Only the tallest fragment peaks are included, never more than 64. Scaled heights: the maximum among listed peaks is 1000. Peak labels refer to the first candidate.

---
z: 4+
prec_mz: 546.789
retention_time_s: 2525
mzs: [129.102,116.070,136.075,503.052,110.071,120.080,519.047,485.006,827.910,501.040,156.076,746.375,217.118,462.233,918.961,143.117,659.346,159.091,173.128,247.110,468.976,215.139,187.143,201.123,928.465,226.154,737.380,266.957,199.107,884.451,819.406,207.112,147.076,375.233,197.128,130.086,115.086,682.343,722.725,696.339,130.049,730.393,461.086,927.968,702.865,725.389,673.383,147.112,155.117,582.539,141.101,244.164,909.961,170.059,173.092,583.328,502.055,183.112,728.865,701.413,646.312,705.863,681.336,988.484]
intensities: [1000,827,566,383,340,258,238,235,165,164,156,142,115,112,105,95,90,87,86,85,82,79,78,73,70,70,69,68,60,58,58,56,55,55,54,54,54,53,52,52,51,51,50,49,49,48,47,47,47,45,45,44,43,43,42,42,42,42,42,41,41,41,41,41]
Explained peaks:
mz,ion
116.070,y1
217.118,y2
226.154,b2
884.451,b8
659.346,b12^2
702.865,b13^2
746.375,b14^2
827.910,b15^2
927.968,b17^2
199.107,y2-H2O
737.380,b14-H2O^2
918.961,b17-H2O^2
136.075,immonium Y
928.465,b17^2 isotope
Likeliest peptide: KPSKQSNNKYAASSYLSLTP
How sure: 90%
PTMs: none; Calculated monoisotopic mass: 2183.1222 Da; Bond coverage: 9 of 19; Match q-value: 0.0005; Neutral mass: 2183.127 Da

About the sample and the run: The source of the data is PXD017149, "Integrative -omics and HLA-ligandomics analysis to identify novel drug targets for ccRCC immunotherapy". The sample under study is from Homo sapiens. Experimental condition: material: tumor tissue; clinical group: clear cell renal cell carcinoma; extract: HLA class II peptides (Tü39 and L243 immunoprecipitation). Proteolytic digestion was not part of the sample preparation. The peptide ions were fragmented by HCD; the mass spectrometer was LTQ Orbitrap.